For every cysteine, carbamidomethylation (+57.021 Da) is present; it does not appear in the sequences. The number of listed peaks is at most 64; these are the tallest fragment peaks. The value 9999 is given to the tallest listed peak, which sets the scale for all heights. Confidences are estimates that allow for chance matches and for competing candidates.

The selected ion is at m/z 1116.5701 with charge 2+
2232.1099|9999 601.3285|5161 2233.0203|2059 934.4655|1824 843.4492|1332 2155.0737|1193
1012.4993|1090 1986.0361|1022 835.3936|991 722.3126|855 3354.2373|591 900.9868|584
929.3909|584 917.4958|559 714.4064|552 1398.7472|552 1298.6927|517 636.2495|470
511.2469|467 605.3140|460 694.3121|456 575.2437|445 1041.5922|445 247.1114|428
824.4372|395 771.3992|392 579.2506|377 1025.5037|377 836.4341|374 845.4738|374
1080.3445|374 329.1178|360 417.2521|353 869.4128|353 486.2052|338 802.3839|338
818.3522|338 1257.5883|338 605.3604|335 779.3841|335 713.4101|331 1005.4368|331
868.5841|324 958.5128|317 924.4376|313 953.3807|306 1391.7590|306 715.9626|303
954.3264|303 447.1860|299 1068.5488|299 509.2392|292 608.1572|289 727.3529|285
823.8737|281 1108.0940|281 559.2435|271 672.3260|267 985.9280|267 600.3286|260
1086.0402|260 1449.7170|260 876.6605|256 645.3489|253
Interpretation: VM[Oxidation]QEAFLVQEVVELPVTER
Probability correct: 0.99
PTMs: oxidation on M2; Theoretical neutral mass: 2231.1508 Da; Share of listed intensity explained: 33%; Bond coverage: 9 of 18; Organism: Bos taurus; Neutral mass: 2231.126 Da
Annotated peaks: y(5)+ 601.33, y(6)+ 714.41, y(7)+ 843.45, y(9)+ 1041.59, y(11)+ 1298.69, y(17)+ 1986.04, b(2)+ 247.11, b(5)+ 575.24, b(6)+ 722.31, b(7)+ 835.39, b(8)+ 934.47, b(4)-H2O+ 486.21, b(5)-CH4SO+ 511.25, b(7)-CH4SO+ 771.40

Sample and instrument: The sample was prepared from Bos taurus. Conditions of this sample: strain: Holstein (donor dams); material: pooled embryos; setting: developed in vivo; time: blastocyst. Digest: trypsin. MS instrument: timsTOF Pro.